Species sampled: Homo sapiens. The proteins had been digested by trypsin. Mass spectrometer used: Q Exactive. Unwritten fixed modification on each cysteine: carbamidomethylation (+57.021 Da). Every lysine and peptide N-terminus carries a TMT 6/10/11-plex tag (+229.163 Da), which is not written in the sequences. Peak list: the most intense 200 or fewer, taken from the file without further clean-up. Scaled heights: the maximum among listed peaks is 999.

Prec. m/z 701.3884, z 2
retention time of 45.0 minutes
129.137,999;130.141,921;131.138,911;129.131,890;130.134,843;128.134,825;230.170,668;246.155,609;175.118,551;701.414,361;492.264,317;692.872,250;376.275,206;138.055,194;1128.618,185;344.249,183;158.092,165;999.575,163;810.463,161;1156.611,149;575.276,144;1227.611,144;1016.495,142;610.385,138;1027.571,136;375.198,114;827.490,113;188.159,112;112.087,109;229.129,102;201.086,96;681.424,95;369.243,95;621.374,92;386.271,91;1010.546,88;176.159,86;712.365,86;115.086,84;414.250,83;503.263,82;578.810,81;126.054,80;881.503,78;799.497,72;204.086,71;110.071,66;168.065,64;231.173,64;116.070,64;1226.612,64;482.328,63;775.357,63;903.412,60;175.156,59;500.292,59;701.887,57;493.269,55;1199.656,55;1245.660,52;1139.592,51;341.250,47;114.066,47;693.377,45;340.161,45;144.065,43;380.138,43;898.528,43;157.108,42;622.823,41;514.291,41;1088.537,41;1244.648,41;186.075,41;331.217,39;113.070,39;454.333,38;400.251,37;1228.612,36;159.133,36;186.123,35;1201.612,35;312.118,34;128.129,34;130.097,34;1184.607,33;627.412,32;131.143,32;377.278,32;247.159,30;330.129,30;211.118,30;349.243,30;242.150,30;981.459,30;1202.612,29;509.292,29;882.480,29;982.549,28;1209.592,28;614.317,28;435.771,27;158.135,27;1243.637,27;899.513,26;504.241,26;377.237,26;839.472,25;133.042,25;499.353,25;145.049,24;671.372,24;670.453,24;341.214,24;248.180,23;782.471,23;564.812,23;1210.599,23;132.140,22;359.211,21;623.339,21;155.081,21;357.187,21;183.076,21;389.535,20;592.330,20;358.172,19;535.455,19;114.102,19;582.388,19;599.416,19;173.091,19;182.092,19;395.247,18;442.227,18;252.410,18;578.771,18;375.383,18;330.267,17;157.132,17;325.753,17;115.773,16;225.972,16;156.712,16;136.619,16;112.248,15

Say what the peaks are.
175.118 = y1+ +R, 246.155 = y2+ +A, 375.198 = y3+ +E, 504.241 = y4+ +E, 575.276 = y5+ +A, 775.357 = y7+ +AE, 903.412 = y8+ +Q, 1016.495 = y9+ +L, 386.271 = b1+ +R, 499.353 = b2+ +L, 627.412 = b3+ +Q, 827.490 = b5+ +AE, 414.250 = b5++, 898.528 = b6+ +A, 1027.571 = b7+ +E, 514.291 = b7++, 1156.611 = b8+ +E, 578.810 = b8++, 157.108 = y1-H2O+, 158.092 = y1-NH3+, 229.129 = y2-NH3+, 357.187 = y3-H2O+, 358.172 = y3-NH3+, 482.328 = b2-NH3+, 610.385 = b3-NH3+, 681.424 = b4-NH3+, 810.463 = b5-NH3+, 881.503 = b6-NH3+, 1010.546 = b7-NH3+, 1139.592 = b8-NH3+, 599.416 = a3+, 799.497 = a5+, 999.575 = a7+, 1128.618 = a8+, 692.872 = precursor-NH3++, 173.091 = AE-CO internal, 183.076 = AE-H2O internal, 201.086 = AE internal, 242.150 = LQ internal, 312.118 = EAE-H2O internal, 330.129 = EAE internal, 442.227 = LQAE internal, 112.087 = imm R-NH3, 230.170 = whole tag, 128.129 = reporter, 128.134 = reporter, 129.131 = reporter, 129.137 = reporter, 130.134 = reporter, 130.141 = reporter, 131.138 = reporter, 131.143 = reporter, 132.140 = reporter M+1, 231.173 = whole tag M+1, 247.159 = y2+ M+1, 693.377 = precursor-NH3++ M+1

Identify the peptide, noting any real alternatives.
1) RLQAEAEEAR [very strong, 99%]

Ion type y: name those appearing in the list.
y1, y2, y3, y4, y5, y7, y8 and y9.

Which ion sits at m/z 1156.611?
m/z 1156.611 corresponds to b8+, i.e. the first 8 residues (RLQAEAEE), charge 1+.